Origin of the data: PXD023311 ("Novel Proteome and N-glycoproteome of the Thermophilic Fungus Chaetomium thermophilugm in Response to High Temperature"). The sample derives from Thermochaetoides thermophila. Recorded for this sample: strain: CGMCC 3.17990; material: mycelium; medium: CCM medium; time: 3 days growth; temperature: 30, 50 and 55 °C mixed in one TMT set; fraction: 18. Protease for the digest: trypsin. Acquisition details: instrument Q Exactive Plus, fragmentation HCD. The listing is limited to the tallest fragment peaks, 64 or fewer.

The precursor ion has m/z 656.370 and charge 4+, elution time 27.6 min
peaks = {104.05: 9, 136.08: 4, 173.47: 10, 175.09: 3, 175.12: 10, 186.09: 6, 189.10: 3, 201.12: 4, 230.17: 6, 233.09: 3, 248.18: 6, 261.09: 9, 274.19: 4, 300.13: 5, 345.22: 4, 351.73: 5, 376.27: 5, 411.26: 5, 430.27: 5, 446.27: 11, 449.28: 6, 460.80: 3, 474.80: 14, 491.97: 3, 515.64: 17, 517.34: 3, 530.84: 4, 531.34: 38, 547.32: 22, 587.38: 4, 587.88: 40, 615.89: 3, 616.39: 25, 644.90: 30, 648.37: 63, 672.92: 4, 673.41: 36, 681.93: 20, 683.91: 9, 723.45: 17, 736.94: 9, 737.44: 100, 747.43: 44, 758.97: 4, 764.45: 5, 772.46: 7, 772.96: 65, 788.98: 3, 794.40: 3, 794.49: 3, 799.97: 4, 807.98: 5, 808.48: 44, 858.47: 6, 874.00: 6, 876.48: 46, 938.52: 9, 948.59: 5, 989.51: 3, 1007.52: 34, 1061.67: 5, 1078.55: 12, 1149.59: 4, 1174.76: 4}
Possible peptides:
* [+229.1629]-K[+229.1629]DFVILGGGQAAMEVTTTAVR (very strong, 99%)
Modified residues: a TMT 6/10/11-plex tag on the N-terminus and a TMT 6/10/11-plex tag on K1
Formula: C110[13C]8H198N28[15N]2O34S
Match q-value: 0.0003
Protein match: Eukaryotic translation initiation factor 3 subunit I (TIF34, G0S9H3)
Taxon: Chaetomium thermophilum
Annotated peaks: b10(2+) (737.44); b11(2+) (772.96); y6 (648.37); y8 (876.48); b12(2+) (808.48); y7 (747.43); b6(2+) (587.88); b5(2+) (531.34); b9(2+) (673.41); y9 (1007.52); b8(2+) (644.90); b7(2+) (616.39); y5 (547.32); b4(2+) (474.80); y10 (1078.55); y4 (446.27); y1 (175.12); int. ME (261.09); imm(M) (104.05); b14(2+) (938.52); y8-H2O (858.47); cleaved tag (230.17); int. GQ (186.09); b13(2+) (874.00); b5 (1061.67); b11-NH3(2+) (764.45); b2(2+) (351.73); b4 (948.59); int. GGGQ (300.13); b12-NH3(2+) (799.97); y3 (345.22); int. VT (201.12); b6 (1174.76); y11 (1149.59); y2 (274.19); int. ME-CO (233.09); y9-H2O (989.51)